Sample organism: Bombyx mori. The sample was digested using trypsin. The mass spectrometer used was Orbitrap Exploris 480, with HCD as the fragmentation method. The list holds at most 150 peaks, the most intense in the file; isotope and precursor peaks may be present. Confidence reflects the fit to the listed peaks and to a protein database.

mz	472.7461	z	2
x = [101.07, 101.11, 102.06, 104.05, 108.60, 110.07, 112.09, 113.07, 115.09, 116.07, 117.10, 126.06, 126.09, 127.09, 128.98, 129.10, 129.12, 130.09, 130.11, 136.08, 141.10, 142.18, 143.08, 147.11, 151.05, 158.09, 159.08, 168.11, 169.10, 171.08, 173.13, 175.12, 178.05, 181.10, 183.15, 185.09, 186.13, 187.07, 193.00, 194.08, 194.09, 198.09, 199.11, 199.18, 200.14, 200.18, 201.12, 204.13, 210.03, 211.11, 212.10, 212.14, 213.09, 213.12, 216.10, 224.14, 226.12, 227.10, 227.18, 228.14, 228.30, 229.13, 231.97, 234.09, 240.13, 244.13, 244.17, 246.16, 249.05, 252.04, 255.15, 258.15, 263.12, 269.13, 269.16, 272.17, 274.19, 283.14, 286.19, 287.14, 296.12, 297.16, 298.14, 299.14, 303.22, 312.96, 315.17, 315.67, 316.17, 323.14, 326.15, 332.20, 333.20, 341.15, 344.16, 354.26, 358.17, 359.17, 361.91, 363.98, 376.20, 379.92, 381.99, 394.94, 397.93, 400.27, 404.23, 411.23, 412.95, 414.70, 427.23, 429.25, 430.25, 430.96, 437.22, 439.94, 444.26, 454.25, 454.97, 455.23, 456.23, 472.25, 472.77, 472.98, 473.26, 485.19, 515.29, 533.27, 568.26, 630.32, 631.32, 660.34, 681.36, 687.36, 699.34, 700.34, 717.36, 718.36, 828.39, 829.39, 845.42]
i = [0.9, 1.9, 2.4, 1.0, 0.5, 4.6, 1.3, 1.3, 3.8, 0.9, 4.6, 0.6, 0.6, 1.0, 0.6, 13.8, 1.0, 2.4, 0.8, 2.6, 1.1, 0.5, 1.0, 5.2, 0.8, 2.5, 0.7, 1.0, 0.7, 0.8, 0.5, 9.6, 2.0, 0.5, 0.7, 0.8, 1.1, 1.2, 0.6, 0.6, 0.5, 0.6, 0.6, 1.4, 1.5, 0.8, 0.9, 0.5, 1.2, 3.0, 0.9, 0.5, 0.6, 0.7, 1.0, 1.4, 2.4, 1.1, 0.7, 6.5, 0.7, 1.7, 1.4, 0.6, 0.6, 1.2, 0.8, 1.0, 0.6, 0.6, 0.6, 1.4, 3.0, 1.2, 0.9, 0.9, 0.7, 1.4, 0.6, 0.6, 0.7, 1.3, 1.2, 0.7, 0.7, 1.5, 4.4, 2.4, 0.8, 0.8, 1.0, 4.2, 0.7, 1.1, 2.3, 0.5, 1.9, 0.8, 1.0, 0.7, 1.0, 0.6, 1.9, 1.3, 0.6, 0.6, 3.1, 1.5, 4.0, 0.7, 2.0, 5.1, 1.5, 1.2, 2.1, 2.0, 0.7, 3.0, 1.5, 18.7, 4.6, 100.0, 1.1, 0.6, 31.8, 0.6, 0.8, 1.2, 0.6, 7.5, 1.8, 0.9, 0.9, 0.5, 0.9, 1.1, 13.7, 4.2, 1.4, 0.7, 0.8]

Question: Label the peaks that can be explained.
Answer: y1 +R at 175.12, y2 +A at 246.16, y4 +GT at 404.23, y5 +E at 533.27, y6 +P at 630.32, y7 +S at 717.36, y8 +Q at 845.42, b2 +VQ at 228.14, b3 +S at 315.17, y1-NH3 at 158.09, y2-NH3 at 229.13, y8-NH3 at 828.39, b2-NH3 at 211.11, b3-H2O at 297.16, b3-NH3 at 298.14, a2 at 200.14, Q immonium at 101.07, E immonium at 102.06, R-NH3 immonium at 112.09, R immonium at 129.12, b3 iso1 at 316.17, y6 iso1 at 631.32, y7 iso1 at 718.36, y8-NH3 iso1 at 829.39

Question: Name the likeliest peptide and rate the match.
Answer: VQSPEGTAR
Reliability: 0.99